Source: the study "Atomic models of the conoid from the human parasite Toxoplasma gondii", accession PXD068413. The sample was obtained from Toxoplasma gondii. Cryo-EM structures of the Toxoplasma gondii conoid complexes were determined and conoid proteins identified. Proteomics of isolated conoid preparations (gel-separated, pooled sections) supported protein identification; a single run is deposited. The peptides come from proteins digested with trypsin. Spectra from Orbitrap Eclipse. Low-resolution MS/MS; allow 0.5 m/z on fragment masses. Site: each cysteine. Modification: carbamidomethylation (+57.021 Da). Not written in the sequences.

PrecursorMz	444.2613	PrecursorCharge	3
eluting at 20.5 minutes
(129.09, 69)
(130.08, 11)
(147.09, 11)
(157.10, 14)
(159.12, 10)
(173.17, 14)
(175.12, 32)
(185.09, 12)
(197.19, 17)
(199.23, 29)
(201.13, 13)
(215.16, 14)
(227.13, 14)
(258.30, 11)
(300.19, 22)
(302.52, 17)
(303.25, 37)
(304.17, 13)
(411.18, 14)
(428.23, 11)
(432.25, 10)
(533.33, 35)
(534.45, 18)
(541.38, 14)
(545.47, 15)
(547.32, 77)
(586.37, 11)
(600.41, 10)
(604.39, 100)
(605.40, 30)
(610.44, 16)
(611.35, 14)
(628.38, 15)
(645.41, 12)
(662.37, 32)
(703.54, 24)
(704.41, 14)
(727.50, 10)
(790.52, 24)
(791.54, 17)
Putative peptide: KLADLSVATEKR (high)
Formula: C57H103N17O19
Bonds covered: 9 of 11
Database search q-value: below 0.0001
Organism: Toxoplasma gondii
Precursor neutral mass: 1329.762 Da
Order not fixed by the main ion series: K1-L2, A3-D4
Annotation:
mz,ion
604.39,y5
303.25,y2
533.33,y4
175.12,y1
605.40,y5 iso1
790.52,y7
703.54,y6
628.38,b6
545.47,y10(2+)
157.10,y1-H2O or b3(2+)
541.38,b5
428.23,b4
586.37,y5-H2O
432.25,y3
727.50,b7